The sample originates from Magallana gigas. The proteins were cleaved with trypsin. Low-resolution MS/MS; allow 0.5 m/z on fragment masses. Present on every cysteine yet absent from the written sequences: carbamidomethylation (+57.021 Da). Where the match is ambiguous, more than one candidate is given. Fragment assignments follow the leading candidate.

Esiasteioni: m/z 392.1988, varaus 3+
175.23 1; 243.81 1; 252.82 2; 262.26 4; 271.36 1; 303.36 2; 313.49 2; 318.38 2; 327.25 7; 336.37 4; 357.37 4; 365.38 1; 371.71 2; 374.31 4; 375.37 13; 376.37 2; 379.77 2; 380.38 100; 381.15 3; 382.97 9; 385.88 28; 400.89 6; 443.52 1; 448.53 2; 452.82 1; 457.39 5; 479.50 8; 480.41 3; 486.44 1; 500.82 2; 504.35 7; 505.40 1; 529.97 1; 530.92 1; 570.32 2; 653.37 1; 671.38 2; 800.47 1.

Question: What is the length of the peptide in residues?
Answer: It contains 10 residues.

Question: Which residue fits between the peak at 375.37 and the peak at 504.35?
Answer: Observed 128.98, residue mass 129.04, matched to glutamate (E).

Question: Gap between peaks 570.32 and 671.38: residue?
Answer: Subtraction gives 101.06, which matches the residue mass of threonine (T) (101.05).

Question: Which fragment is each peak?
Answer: 262.26 = y2, 327.25 = b6-18(2+), 336.37 = b6(2+), 357.37 = y3-18, 375.37 = y3, 376.37 = y3 13C, 400.89 = b7(2+), 457.39 = b8(2+), 500.82 = b9(2+), 504.35 = y4, 505.40 = y4 13C, 570.32 = b5, 671.38 = b6

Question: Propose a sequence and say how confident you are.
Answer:
1) NRPDSTELSR | very high